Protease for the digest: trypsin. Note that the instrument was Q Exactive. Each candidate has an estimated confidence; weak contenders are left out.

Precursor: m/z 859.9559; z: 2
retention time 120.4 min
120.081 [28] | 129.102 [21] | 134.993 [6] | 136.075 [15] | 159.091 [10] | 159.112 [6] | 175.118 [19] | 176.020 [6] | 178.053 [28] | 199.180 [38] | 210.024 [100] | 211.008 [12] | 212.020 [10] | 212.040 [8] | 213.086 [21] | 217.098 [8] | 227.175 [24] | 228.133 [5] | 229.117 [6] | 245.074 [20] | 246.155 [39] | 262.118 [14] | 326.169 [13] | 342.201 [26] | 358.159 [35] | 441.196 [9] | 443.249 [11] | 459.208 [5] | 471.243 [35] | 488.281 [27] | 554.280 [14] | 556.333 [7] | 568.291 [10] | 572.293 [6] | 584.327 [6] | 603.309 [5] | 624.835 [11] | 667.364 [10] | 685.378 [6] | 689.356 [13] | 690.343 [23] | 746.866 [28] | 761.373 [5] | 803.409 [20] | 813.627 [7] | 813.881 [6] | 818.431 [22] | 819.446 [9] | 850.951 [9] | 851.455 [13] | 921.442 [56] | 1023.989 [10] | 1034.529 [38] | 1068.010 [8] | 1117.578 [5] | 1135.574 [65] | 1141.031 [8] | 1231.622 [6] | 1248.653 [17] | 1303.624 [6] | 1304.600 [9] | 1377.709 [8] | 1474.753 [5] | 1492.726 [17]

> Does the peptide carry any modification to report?
No, nothing to report.

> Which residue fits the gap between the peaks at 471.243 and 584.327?
Difference 113.084, in line with leucine or isoleucine (L/I) (residue mass 113.084).

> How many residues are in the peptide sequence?
Number of residues: 15.

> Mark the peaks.
175.118 y(1)+
199.180 a(2)+
217.098 LC internal
227.175 b(2)+
229.117 LD internal
245.074 DE internal
246.155 y(2)+
342.201 b(3)+
358.159 LDE internal
443.249 a(4)+
459.208 DELT internal
471.243 b(4)+
488.281 y(4)+
556.333 a(5)+
568.291 y(10)++
584.327 b(5)+
603.309 y(5)+
624.835 y(11)++
667.364 b(6)-H2O+
685.378 b(6)+
689.356 y(12)++
690.343 y(6)+
746.866 y(13)++
803.409 y(14)++
818.431 y(7)+
850.951 prec-H2O++
851.455 prec-H2O++ isotope
921.442 y(8)+
1034.529 y(9)+
1135.574 y(10)+
1231.622 b(11)+
1248.653 y(11)+
1377.709 y(12)+
1492.726 y(13)+

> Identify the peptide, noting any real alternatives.
ILDELTLCKSDLEAR
How sure: 99%

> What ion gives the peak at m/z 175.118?
mz=175.118; ion=y(1)+; description=the last residue (R), charge 1+